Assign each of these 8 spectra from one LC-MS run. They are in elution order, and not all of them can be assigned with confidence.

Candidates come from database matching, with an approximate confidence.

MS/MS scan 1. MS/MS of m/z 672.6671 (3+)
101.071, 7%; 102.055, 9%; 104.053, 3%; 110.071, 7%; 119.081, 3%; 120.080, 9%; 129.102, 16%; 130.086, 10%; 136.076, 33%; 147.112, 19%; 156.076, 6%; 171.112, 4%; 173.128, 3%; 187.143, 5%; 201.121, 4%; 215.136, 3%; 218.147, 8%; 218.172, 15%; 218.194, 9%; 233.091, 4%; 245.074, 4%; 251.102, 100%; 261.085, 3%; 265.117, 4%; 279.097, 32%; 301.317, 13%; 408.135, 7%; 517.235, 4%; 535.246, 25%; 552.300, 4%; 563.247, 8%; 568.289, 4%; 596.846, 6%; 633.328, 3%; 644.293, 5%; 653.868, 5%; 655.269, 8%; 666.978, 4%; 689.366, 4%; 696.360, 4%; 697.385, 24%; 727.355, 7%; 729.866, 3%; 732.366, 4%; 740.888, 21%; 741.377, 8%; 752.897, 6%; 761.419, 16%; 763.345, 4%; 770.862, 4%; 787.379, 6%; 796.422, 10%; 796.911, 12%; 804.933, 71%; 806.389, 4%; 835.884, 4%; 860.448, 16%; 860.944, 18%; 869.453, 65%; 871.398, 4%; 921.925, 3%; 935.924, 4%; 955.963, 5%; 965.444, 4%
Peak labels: {"y(1) +K": 147.112, "y(9)²⁺": 596.846, "y(10)²⁺ +N": 653.868, "y(11)²⁺ +S": 697.385, "y(12)²⁺ +Q": 761.419, "y(13)²⁺ +S": 804.933, "y(14)²⁺ +E": 869.453, "b(2) +DY": 279.097, "b(3) +E": 408.135, "y(1)-H2O": 129.102, "y(1)-NH3": 130.086, "y(12)-NH3²⁺": 752.897, "y(13)-NH3²⁺": 796.422, "y(14)-H2O²⁺": 860.448, "y(14)-NH3²⁺": 860.944, "b(2)-H2O": 261.085, "a(2)": 251.102, "immonium Q": 101.071, "immonium E": 102.055, "immonium F": 120.080, "immonium Y": 136.076}
Hits: {"DYESQSNPVFRRYLNK": "fairly confident"}
Modifications: none | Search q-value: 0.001 | Protein: Chloride channel CLIC-like protein 1 (Clcc1, Q99LI2) | Location: 88-103 | Protein's organism: Mus musculus | Precursor neutral mass: 2014.979 Da | Residues the ladder does not order: D1-Y2, P8-N15

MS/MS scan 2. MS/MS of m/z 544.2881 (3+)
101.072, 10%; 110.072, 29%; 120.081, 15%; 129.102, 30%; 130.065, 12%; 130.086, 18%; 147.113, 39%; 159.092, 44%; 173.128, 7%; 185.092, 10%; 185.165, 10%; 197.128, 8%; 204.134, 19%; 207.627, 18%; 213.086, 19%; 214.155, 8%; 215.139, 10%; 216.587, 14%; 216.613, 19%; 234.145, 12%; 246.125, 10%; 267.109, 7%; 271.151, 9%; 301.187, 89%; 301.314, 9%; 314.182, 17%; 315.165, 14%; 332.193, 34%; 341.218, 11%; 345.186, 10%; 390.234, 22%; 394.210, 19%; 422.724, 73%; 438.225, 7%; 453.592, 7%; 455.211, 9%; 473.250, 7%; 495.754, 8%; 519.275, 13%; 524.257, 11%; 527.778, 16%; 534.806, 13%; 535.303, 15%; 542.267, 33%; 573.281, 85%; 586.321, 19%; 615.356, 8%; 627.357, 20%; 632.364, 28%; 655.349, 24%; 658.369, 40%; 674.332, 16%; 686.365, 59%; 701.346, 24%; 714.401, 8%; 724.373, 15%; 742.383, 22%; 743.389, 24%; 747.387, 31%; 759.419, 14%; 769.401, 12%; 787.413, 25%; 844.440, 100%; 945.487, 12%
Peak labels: {"y(1) +K": 147.113, "y(4) +SGV": 390.234, "y(5) +E": 519.275, "y(6) +L": 632.364, "y(7) +D": 747.387, "y(8) +P": 844.440, "y(8)²⁺": 422.724, "y(9) +T": 945.487, "y(9)²⁺": 473.250, "b(3) +SRT": 345.186, "b(5) +PM": 573.281, "b(6) +I": 686.365, "b(7) +T": 787.413, "b(7)²⁺": 394.210, "y(1)-H2O": 129.102, "y(1)-NH3": 130.086, "b(7)-H2O": 769.401, "a(6)": 658.369, "a(7)": 759.419, "int(PDLE)": 455.211}
Hits: {"SRTPMITPDLESGVK": "confident"}
Modifications: none | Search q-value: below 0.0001 | Protein: Plexin-A4 (Plxna4, Q80UG2) | Location: 1635-1649 | Protein's organism: Mus musculus | Precursor neutral mass: 1629.842 Da | Residues the ladder does not order: S1-T3, P4-M5, S12-V14

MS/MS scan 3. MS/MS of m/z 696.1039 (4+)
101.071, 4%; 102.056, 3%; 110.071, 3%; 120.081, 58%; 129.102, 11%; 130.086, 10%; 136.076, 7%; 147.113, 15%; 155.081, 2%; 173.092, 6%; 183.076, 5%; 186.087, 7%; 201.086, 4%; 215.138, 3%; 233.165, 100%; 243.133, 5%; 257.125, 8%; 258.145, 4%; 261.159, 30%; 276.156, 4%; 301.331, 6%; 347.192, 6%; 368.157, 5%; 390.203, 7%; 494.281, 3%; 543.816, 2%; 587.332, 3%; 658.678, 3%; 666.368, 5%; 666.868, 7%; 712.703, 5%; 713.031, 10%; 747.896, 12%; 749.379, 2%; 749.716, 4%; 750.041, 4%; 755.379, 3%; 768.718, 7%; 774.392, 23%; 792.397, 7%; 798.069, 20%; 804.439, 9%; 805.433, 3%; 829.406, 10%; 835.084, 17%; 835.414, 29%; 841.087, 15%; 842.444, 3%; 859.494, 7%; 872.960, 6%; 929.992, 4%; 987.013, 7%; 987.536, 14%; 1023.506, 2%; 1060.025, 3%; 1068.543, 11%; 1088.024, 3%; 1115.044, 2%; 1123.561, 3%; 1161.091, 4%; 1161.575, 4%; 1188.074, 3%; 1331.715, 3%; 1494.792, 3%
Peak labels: {"y(1) +K": 147.113, "y(2) +E": 276.156, "y(3) +A": 347.192, "y(8)": 859.494, "y(9)²⁺ +Q": 494.281, "y(10)²⁺ +V": 543.816, "y(11)²⁺ +S": 587.332, "y(13) +GT": 1331.715, "y(13)²⁺": 666.368, "y(14) +Y": 1494.792, "y(14)²⁺": 747.896, "y(15)²⁺ +L": 804.439, "y(16)²⁺ +H": 872.960, "y(17)²⁺ +N": 929.992, "y(18)²⁺ +N": 987.013, "y(19)²⁺ +Y": 1068.543, "y(19)³⁺": 712.703, "y(20)³⁺ +Q": 755.379, "y(21)²⁺ +G": 1161.091, "y(21)³⁺": 774.392, "y(22)³⁺ +A": 798.069, "y(23)³⁺ +E": 841.087, "b(2) +FI": 261.159, "b(3) +E": 390.203, "y(1)-H2O": 129.102, "y(1)-NH3": 130.086, "y(2)-H2O": 258.145, "y(19)-NH3²⁺": 1060.025, "y(20)-H2O²⁺": 1123.561, "a(2)": 233.165, "int(EA-CO)": 173.092, "int(EA-H2O)": 183.076, "int(GQ)": 186.087, "int(EA)": 201.086, "int(IE-CO)": 215.138, "int(IE)": 243.133, "int(AGQ)": 257.125, "immonium Q": 101.071, "immonium E": 102.056, "immonium H": 110.071, "immonium F": 120.081, "immonium Y": 136.076, "y(13)²⁺ M+1": 666.868, "y(19)³⁺ M+1": 713.031}
Hits: {"FIEAGQYNNHLYGTSVQSVRAVAEK": "confident"}
Modifications: none | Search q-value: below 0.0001 | Protein: Disks large homolog 1 (Dlg1, Q811D0) | Location: 779-803 | Protein's organism: Mus musculus | Precursor neutral mass: 2780.386 Da | Residues the ladder does not order: F1-I2, G13-T14, S18-V22

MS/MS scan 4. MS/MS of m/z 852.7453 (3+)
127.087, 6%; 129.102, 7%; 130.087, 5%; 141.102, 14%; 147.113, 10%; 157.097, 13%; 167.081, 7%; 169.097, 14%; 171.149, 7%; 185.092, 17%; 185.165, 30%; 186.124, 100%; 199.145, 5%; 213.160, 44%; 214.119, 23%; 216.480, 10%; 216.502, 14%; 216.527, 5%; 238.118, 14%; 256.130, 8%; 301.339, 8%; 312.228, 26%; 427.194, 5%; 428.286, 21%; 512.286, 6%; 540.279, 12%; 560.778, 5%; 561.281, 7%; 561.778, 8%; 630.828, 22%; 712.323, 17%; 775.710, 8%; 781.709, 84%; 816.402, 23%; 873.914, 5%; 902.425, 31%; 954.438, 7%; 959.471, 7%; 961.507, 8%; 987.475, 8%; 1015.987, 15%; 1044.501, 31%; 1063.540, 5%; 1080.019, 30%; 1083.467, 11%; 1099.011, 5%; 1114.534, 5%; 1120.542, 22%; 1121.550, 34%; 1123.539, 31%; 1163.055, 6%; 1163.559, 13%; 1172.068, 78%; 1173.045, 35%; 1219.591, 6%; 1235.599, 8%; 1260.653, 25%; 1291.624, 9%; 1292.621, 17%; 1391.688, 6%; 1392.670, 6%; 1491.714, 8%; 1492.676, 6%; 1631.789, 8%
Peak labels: {"y(1) +K": 147.113, "y(8)": 961.507, "y(11) +PTT": 1260.653, "y(11)²⁺": 630.828, "y(15)": 1631.789, "y(15)²⁺": 816.402, "y(16)²⁺ +D": 873.914, "y(17)²⁺ +G": 902.425, "y(19)²⁺ +GI": 987.475, "y(20)²⁺ +G": 1015.987, "y(21)²⁺ +G": 1044.501, "y(22)²⁺ +A": 1080.019, "y(23)²⁺ +S": 1123.539, "y(24)²⁺ +P": 1172.068, "y(24)³⁺": 781.709, "b(2) +NV": 214.119, "y(1)-H2O": 129.102, "y(1)-NH3": 130.087, "y(23)-H2O²⁺": 1114.534, "y(24)-H2O²⁺": 1163.055, "y(24)-NH3²⁺": 1163.559, "a(2)": 186.124, "int(PS-CO)": 157.097, "int(PS-H2O)": 167.081, "int(PS)": 185.092, "int(PSA-H2O)": 238.118, "int(PSA)": 256.130, "int(PSAGGG)": 427.194}
Hits: {"NVPSAGGGIGDGGQEPTTGNWRGMLK": "fairly confident"}
Modifications: none | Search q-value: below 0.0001 | Protein: Dynamin-1-like protein (Dnm1l, Q8K1M6) | Location: 569-594 | Protein's organism: Mus musculus | Precursor neutral mass: 2555.214 Da | Residues the ladder does not order: N1-V2, G8-I9, G12-E15, P16-T18, G19-L25

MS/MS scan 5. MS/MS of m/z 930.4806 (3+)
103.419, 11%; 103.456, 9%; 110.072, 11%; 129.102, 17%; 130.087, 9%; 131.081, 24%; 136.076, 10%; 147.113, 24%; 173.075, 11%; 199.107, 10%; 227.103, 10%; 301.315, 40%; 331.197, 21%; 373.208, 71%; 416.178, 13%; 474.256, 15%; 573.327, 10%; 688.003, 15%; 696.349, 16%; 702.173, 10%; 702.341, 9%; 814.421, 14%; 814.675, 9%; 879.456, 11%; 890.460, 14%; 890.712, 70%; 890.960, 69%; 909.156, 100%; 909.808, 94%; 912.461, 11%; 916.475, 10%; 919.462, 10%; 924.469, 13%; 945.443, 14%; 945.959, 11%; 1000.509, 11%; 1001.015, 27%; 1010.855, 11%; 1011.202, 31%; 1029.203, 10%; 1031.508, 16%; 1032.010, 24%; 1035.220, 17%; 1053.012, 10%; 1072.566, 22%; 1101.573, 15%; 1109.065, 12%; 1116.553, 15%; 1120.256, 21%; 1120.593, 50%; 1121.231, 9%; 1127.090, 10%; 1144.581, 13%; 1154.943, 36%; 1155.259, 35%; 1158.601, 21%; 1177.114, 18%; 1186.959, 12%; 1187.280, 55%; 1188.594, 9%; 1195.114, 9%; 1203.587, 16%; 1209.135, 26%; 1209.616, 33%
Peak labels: {"y(1) +K": 147.113, "y(3) +PE": 373.208, "y(4) +T": 474.256, "y(5) +V": 573.327, "b(17)²⁺": 945.443, "b(20)²⁺ +LTL": 1109.065, "b(21)²⁺ +V": 1158.601, "b(22)²⁺ +T": 1209.135, "y(1)-H2O": 129.102, "y(1)-NH3": 130.087, "parent-CH4SO³⁺": 909.156, "parent-H2O³⁺": 924.469, "immonium Y": 136.076}
Hits: {"TIRSEGYFGM[Oxidation]YRGAAVNLTLVTPEK": "tentative"}
Precursor neutral mass: 2788.420 Da

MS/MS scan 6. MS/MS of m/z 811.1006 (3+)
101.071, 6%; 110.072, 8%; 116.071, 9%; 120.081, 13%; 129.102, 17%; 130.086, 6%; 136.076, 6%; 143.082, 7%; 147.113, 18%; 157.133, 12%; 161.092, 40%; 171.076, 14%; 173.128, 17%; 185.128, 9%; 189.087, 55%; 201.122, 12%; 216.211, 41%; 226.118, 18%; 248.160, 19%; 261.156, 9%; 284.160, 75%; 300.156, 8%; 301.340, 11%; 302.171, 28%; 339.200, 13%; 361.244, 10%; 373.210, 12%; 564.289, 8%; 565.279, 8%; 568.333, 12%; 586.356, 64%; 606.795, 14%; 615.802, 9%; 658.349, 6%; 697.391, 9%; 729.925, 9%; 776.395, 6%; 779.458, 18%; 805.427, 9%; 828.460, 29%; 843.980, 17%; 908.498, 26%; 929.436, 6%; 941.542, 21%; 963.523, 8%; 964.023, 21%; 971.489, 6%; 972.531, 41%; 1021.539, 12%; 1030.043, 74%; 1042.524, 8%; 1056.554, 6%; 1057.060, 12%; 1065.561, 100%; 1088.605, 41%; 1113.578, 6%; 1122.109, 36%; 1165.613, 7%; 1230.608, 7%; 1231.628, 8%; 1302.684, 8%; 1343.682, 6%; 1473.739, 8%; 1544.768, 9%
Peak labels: {"y(1) +K": 147.113, "y(2) +T": 248.160, "y(3) +L": 361.244, "y(5) +PQ": 586.356, "y(7) +NQ": 828.460, "y(8) +I": 941.542, "y(9) +F": 1088.605, "y(12)²⁺ +RTI": 729.925, "y(13)²⁺ +V": 779.458, "y(14)²⁺ +E": 843.980, "y(15)²⁺ +E": 908.498, "y(16)²⁺ +Q": 972.531, "y(17)²⁺ +D": 1030.043, "y(18)²⁺ +A": 1065.561, "y(19)²⁺ +L": 1122.109, "y(20)²⁺ +S": 1165.613, "b(2) +TS": 189.087, "b(3) +L": 302.171, "b(4) +A": 373.210, "b(10)²⁺": 565.279, "b(11)²⁺ +T": 615.802, "b(12) +I": 1343.682, "y(1)-H2O": 129.102, "y(1)-NH3": 130.086, "y(2)-NH3²⁺": 116.071, "y(6)-NH3": 697.391, "y(16)-H2O²⁺": 963.523, "y(16)-NH3²⁺": 964.023, "y(17)-NH3²⁺": 1021.539, "y(18)-H2O²⁺": 1056.554, "y(18)-NH3²⁺": 1057.060, "b(2)-H2O": 171.076, "b(3)-H2O": 284.160, "b(11)-H2O²⁺": 606.795, "a(2)": 161.092, "parent-NH3³⁺": 805.427, "int(LA-CO)": 157.133, "int(SL-CO)": 173.128, "int(LA)": 185.128, "int(SL)": 201.122, "int(QP)": 226.118, "int(LAD)": 300.156, "int(PQL)": 339.200, "immonium Q": 101.071, "immonium F": 120.081}
Hits: {"TSLADQEEVRTIFINQPQLTK": "confident"}
Modifications: none | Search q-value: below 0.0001 | Protein: Phospholipid-transporting ATPase IA (Atp8a1, P70704) | Location: 28-48 | Protein's organism: Mus musculus | Precursor neutral mass: 2430.280 Da | Residues the ladder does not order: N15-Q16, P17-Q18

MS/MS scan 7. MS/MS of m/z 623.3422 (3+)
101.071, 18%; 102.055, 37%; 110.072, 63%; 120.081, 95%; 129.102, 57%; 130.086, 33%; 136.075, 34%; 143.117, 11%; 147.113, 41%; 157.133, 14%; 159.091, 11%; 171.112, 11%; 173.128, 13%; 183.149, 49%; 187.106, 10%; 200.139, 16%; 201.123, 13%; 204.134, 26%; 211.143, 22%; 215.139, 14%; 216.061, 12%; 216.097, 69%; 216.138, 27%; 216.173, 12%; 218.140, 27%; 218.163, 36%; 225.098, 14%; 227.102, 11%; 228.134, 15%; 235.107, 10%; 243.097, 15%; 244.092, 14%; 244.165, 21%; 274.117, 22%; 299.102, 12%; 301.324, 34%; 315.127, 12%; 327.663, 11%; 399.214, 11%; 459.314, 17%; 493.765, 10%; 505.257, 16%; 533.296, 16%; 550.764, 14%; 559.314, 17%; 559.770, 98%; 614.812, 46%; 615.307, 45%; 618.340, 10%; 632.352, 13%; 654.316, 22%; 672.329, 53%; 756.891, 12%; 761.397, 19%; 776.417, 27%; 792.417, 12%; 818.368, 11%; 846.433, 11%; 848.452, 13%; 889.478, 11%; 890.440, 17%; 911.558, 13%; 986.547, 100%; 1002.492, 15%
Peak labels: {"y(1) +K": 147.113, "y(5)": 505.257, "y(6) +L": 618.340, "y(8) +SA": 776.417, "y(10) +PL": 986.547, "b(7)": 672.329, "y(1)-H2O": 129.102, "y(1)-NH3": 130.086, "b(7)-H2O": 654.316, "a(1)": 101.071, "immonium E": 102.055}
Hits: {"QGAISSQPLPLSALGATEK": "fairly confident"}
Modifications: none | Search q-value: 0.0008 | Protein: Apoptosis-stimulating of p53 protein 1 (Ppp1r13b, Q62415) | Location: 419-437 | Protein's organism: Mus musculus | Precursor neutral mass: 1867.005 Da | Residues the ladder does not order: Q1-Q7, P8-L9, P10-L11, S12-A13, G15-E18

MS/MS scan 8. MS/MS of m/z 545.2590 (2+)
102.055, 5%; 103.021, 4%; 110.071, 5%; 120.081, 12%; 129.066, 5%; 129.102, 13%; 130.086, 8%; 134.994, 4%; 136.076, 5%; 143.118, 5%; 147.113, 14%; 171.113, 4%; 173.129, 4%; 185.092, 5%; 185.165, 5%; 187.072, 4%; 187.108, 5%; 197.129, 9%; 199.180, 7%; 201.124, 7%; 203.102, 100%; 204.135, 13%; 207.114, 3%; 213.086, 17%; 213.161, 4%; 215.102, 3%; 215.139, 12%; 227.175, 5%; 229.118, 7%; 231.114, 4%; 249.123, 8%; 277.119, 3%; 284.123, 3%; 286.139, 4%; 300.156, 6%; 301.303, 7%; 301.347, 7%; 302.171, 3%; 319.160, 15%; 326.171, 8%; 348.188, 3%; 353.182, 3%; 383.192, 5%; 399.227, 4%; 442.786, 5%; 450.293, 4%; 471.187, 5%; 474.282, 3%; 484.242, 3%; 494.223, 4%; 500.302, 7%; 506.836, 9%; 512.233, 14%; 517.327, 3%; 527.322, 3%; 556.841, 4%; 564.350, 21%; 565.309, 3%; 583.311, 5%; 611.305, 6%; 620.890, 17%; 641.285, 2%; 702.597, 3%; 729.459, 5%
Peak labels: {"y(2) +PS": 203.102, "y(3) +V": 302.171, "b(2) +EF": 277.119, "y(2)-H2O": 185.092, "y(6)-H2O": 583.311, "b(4)-H2O": 471.187, "b(6)-H2O": 641.285, "a(1)": 102.055, "a(2)": 249.123, "int(DLG)": 286.139, "int(LGE)": 300.156, "int(PDL)": 326.171, "int(PDLG)": 383.192, "int(LGEV)": 399.227, "int(PDLGE)": 512.233, "int(PDLGEV)": 611.305, "immonium F": 120.081}
Hits: {"EFPDLGEVPS": "fairly confident"}
Modifications: none | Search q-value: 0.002 | Protein: NCK-interacting protein with SH3 domain (Nckipsd, Q9ESJ4) | Location: 705-714 | Protein's organism: Mus musculus | Precursor neutral mass: 1088.503 Da | Residues the ladder does not order: E1-F2, P3-E7, P9-S10

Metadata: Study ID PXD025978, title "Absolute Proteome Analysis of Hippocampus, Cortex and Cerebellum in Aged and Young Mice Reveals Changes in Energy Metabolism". The sample is from Mus musculus. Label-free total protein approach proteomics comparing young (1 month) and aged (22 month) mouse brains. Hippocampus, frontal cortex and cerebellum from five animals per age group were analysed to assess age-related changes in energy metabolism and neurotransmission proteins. Conditions of this sample: strain: C57BL/10J; extract: SDS lysate, MED FASP LysC and trypsin digest. Proteolysis: trypsin. Setup: Q Exactive HF, HCD.